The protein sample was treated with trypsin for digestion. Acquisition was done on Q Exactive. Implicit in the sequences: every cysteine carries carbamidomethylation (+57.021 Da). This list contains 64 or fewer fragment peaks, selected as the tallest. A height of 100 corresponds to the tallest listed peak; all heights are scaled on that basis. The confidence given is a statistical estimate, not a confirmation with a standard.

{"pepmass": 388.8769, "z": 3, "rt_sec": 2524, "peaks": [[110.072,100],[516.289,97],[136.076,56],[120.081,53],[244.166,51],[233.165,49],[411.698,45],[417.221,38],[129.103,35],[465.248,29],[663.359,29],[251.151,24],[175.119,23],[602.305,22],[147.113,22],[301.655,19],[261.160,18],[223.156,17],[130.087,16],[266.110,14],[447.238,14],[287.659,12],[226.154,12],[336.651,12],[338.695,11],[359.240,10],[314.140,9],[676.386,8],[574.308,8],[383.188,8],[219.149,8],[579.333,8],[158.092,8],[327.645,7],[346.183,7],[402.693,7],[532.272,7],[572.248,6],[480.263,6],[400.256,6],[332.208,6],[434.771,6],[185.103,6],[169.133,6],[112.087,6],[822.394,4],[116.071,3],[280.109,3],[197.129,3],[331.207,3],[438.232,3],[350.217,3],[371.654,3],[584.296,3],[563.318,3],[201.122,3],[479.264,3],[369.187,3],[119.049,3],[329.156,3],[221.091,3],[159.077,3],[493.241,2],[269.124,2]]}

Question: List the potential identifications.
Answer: HLVDHYGVPK
Conf.: secure
Close rivals: -

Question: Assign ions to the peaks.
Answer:
  110.072 Imm-H
  136.076 Imm-Y
  244.166 y_2
  411.698 b_7++
  129.103 y_1-H2O
  465.248 b_4
  251.151 b_2
  602.305 b_5
  147.113 y_1
  301.655 b_5++
  223.156 a_2
  130.087 y_1-NH3
  447.238 b_4-H2O
  226.154 y_2-H2O
  574.308 a_5
  383.188 b_6++
  402.693 b_7-H2O++
  400.256 y_4
  332.208 b_3-H2O
  169.133 internal VP-CO
  822.394 b_7
  197.129 internal VP
  350.217 b_3
  584.296 b_5-H2O
  563.318 y_5
  221.091 internal YG

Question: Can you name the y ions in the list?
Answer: y1, y2, y4 and y5.

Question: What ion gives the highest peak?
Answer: m/z 110.072 is due to Imm-H, that is, the immonium ion of histidine.

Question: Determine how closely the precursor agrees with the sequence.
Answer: With a calculated m/z of 388.8769, the error comes to +0.1 ppm.